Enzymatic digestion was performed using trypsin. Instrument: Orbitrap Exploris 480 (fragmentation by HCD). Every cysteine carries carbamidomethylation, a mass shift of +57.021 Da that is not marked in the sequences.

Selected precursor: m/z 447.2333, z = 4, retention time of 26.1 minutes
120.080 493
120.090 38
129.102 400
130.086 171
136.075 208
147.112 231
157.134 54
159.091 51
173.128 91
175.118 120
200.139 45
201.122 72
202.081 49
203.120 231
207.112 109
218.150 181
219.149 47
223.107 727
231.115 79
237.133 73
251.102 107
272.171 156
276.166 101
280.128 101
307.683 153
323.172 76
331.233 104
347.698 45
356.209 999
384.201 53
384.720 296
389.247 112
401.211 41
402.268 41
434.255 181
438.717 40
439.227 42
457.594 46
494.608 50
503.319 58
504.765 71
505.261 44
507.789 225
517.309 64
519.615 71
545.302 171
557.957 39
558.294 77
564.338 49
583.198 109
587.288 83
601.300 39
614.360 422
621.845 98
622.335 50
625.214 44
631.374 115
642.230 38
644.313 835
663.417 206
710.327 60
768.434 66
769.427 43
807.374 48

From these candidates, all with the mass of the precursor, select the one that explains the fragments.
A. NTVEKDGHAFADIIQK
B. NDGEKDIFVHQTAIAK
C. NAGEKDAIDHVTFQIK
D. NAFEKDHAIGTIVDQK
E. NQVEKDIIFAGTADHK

B: NDGEKDIFVHQTAIAK. Match counts for b and y ions: 2 for A, 15 for B, 2 for C, 2 for D and 2 for E.

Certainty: 0.99
Assigned peaks: y1 = 147.112 | y2 = 218.150 | y3 = 331.233 | y4 = 402.268 | y5 = 503.319 | y6 = 631.374 | y7 = 768.434 | y7(2+) = 384.720 | y8(2+) = 434.255 | y9(2+) = 507.789 | y10(2+) = 564.338 | y11(2+) = 621.845 | y12(3+) = 457.594 | y14(3+) = 519.615 | y15(3+) = 557.957 | y1-18 = 129.102 | y1-17 = 130.086 | y2-18 = 200.139 | y2-17 = 201.122 | y6-17 = 614.360 | y6-17(2+) = 307.683 | b6-17 = 642.230 | a2 = 202.081 | int FVH = 384.201 | immonium F = 120.080 | y15(3+)+i = 558.294